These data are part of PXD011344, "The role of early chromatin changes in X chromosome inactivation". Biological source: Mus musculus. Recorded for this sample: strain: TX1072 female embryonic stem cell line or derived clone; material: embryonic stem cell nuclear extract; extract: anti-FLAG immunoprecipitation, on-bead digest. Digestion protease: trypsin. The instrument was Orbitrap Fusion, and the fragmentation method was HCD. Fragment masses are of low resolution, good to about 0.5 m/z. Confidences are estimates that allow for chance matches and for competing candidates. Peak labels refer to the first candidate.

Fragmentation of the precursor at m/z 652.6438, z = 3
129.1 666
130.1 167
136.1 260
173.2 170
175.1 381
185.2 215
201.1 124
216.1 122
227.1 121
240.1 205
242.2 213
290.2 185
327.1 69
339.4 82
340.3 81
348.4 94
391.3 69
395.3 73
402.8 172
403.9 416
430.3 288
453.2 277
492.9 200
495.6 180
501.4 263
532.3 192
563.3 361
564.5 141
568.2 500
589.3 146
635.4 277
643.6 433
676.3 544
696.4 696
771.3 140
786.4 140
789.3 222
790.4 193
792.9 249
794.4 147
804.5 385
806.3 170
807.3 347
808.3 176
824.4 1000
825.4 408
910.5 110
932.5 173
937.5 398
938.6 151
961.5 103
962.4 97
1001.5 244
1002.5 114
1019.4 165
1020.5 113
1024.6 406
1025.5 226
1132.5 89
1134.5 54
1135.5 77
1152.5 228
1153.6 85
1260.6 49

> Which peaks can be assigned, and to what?
y1 175.1, y2 290.2, y3 453.2, y4 568.2, y5 696.4, y6 824.4, y7 937.5, y8 1024.6, y9 1152.5, b2 216.1, b5 563.3, b6 676.3, b7 804.5, b7^2 402.8, b8 932.5, b9 1019.4, b10 1132.5, b11 1260.6, y6-18 806.3, y9-18 1134.5, y9-17 1135.5, b7-18 786.4, b9-18 1001.5, b9-18^2 501.4, Y immonium 136.1, b5 13C 564.5, y6 13C 825.4, y7 13C 938.6, b9-18 13C 1002.5, b9 13C 1020.5, y8 13C 1025.5, y9 13C 1153.6

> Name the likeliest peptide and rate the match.
1) KSSEMLQQSLQQDYDR | confident, 99%